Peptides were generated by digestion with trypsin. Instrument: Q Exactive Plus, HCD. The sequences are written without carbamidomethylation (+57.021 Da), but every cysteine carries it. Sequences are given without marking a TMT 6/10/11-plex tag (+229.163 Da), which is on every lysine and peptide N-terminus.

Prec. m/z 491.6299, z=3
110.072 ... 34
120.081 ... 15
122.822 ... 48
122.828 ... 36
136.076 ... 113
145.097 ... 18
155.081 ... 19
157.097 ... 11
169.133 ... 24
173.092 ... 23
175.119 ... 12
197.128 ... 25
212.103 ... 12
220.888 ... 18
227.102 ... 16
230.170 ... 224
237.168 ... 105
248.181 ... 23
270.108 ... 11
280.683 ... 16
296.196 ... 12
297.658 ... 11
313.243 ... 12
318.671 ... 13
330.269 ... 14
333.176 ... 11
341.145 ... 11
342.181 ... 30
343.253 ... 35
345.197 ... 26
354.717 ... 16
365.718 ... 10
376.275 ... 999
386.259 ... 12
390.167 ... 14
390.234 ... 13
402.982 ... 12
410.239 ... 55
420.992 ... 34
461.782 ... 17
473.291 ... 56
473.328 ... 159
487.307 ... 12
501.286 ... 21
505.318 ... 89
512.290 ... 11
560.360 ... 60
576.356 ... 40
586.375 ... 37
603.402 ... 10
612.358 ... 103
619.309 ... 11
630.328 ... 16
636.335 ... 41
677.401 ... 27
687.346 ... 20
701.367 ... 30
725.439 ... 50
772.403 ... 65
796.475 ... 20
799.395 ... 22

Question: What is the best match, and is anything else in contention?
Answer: LPGDLATAEK
Confidence: near certain, 99%

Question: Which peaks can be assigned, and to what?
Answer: 376.275: y1, 505.318: y2, 576.356: y3, 677.401: y4, 345.197: y8+++, 343.253: b1, 612.358: b4, 725.439: b5, 796.475: b6, 487.307: y2-H2O, 365.718: y5-H2O++, 145.097: internal AT-CO, 155.081: internal PG, 173.092: internal AT, 270.108: internal PGD, 230.170: whole tag